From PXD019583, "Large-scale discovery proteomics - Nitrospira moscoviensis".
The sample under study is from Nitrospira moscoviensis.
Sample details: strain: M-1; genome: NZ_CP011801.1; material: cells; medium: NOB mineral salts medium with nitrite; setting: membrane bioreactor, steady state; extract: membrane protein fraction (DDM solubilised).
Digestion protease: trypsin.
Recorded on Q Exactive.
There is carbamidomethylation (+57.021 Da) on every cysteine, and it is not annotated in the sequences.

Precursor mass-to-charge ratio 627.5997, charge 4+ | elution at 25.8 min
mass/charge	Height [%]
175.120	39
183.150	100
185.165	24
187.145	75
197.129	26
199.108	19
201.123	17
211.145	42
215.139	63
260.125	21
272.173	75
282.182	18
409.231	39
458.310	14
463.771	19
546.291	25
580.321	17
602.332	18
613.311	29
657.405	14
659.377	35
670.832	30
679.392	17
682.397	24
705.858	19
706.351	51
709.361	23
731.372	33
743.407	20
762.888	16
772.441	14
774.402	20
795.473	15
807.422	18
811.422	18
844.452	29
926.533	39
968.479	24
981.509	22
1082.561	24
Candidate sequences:
1) IKTPGGQLVPVSTFTHIETGTAPR (prob. 90%)
Formula: C112H183N31O34
Monoisotopic mass: 2506.3544 Da
Precursor error: +6.1 ppm
Bond coverage: 11 of 23
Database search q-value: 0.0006
Organism: Nitrospira moscoviensis
Precursor neutral mass: 2506.370 Da
Order not fixed by the main ion series: I1-Q7, P10-V11, S12-F14, T19-A22
Matched peaks:
175.120: y1
260.125: int(TGT)
272.173: y2
602.332: y6
682.397: b7
709.361: y13^2
731.372: y7
795.473: b8
807.422: y15^2
844.452: y8
981.509: y9
1082.561: y10